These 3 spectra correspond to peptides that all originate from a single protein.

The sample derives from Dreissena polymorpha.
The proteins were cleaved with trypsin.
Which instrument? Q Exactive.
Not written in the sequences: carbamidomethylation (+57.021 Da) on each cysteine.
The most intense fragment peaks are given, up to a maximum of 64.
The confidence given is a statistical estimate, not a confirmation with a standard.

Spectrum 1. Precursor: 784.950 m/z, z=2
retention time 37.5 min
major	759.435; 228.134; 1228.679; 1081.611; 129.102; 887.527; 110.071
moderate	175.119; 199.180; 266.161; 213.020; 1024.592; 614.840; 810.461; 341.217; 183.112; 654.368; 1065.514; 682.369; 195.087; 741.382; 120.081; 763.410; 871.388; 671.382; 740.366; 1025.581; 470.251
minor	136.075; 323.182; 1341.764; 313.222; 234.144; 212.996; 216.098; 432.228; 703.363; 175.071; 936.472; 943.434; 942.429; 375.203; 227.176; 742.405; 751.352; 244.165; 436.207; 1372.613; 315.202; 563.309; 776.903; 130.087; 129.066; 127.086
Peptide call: GAVIFGHKPVSITSR
Chance of being right: 99%
Fragment annotation:
mz,ion
175.119,y1
563.309,y5
759.435,y7
887.527,y8
1024.592,y9
1081.611,y10
1228.679,y11
614.840,y11++
1341.764,y12
671.382,y12++
129.066,b2
228.134,b3
341.217,b4
682.369,b7
810.461,b8
654.368,b13++
742.405,y7-NH3
313.222,a4
195.087,internal GH
266.161,internal HK
323.182,internal GHK
470.251,internal FGHK
110.071,immonium H
120.081,immonium F

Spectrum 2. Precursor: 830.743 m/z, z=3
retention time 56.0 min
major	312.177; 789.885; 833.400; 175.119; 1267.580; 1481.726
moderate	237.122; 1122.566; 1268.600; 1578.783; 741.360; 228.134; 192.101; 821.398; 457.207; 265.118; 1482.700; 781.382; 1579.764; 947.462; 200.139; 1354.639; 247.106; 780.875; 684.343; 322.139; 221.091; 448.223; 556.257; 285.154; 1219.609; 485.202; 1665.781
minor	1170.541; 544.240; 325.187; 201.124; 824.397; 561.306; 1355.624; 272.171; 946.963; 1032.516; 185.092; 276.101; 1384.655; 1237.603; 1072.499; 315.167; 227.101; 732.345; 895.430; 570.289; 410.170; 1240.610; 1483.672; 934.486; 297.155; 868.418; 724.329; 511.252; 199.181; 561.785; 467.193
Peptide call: YTYGINISPPFDSTIHKEDHR
Chance of being right: 99%
Fragment annotation:
mz,ion
175.119,y1
312.177,y2
684.343,y5
821.398,y6
934.486,y7
1122.566,y9
561.785,y9++
1237.603,y10
1384.655,y11
1481.726,y12
741.360,y12++
1578.783,y13
789.885,y13++
1665.781,y14
833.400,y14++
946.963,y16++
265.118,b2
485.202,b4
1032.516,b18++
732.345,y12-H2O++
780.875,y13-H2O++
781.382,y13-NH3++
824.397,y14-H2O++
247.106,b2-H2O
410.170,b3-H2O
467.193,b4-H2O
895.430,b8-NH3
237.122,a2
457.207,a4
185.092,internal SP
200.139,internal IN-CO
201.124,internal IS
221.091,internal YG
228.134,internal IN
285.154,internal GIN
297.155,internal NIS-H2O
315.167,internal NIS
322.139,internal TYG
544.240,internal PPFDS

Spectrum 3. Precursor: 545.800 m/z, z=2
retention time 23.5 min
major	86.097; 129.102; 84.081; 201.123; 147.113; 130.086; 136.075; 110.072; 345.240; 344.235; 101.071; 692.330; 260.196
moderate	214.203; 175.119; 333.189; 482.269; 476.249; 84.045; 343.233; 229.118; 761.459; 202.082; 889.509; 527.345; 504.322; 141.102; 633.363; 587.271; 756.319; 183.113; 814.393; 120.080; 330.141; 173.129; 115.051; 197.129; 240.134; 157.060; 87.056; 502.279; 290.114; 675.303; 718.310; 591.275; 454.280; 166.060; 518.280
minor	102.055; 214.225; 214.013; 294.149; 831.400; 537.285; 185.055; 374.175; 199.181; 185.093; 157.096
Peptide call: SNQKEMLLK
Chance of being right: 99%
Fragment annotation:
mz,ion
147.113,y1
260.196,y2
504.322,y4
633.363,y5
761.459,y6
889.509,y7
502.279,y8++
202.082,b2
330.141,b3
587.271,b5
718.310,b6
831.400,b7
129.102,y1-H2O
130.086,y1-NH3
185.055,b2-NH3
537.285,prec-NH3++
374.175,internal EML
84.045,immonium E-H2O
84.081,immonium K-NH3
86.097,immonium L/I
87.056,immonium N
101.071,immonium Q
102.055,immonium E

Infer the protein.
Uncharacterized protein (DPMN_116263, A0A9D4QTE2).

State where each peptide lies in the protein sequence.
GAVIFGHKPVSITSR (187-201), YTYGINISPPFDSTIHKEDHR (205-225), SNQKEMLLK (263-271).

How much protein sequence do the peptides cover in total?
The peptides include 45 of the 338 residues of the protein (13%).